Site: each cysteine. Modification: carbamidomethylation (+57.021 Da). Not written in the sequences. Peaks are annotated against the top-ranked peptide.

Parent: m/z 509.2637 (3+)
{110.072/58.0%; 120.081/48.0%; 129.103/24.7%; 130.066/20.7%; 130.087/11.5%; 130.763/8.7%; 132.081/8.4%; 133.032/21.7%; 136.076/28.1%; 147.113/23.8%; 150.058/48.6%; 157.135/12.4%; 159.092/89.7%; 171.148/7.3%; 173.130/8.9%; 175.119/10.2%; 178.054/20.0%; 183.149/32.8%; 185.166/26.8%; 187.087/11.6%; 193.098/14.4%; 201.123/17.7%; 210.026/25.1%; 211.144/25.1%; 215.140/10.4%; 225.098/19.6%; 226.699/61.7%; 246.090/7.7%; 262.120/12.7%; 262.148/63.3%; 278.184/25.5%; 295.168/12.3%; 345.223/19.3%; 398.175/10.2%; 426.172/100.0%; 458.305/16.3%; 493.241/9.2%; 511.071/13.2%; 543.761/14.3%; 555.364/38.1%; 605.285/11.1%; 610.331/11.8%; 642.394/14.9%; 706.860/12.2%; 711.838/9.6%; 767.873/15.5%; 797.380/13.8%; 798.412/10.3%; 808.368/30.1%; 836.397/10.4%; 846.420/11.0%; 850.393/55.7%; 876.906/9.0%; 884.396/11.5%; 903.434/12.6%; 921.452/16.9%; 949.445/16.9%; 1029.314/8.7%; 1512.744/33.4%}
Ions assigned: 175.119 y1 +R | 345.223 y3 +GL | 458.305 y4 +L | 555.364 y5 +P | 278.184 y5(2+) | 642.394 y6 +S | 706.860 y13(2+) | 884.396 b8 | 157.135 a2 | 110.072 imm. H | 120.081 imm. F
Plausible peptides:
  IAGHFNDESPLGLR: 0.90
Elemental formula: C67H104N20O21; Monoisotopic mass: 1524.7685 Da; Explained intensity: 20%; Protein: Rho guanine nucleotide exchange factor 2 (ARHGEF2, Q92974); Organism: Homo sapiens; Peptide ends: one end was not made by the enzyme

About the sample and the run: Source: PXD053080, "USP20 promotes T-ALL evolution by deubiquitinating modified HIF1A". The material is from Homo sapiens. Experimental condition: material: cell lysate immunoprecipitate; genotype: USP20-Flag overexpression; treatment: anti-Flag (USP20-Flag) pull-down. Protease: trypsin. MS used: Orbitrap Exploris 480. These are deconvoluted peaks, so an ion of higher charge, the precursor included, can appear at its 1+ m/z.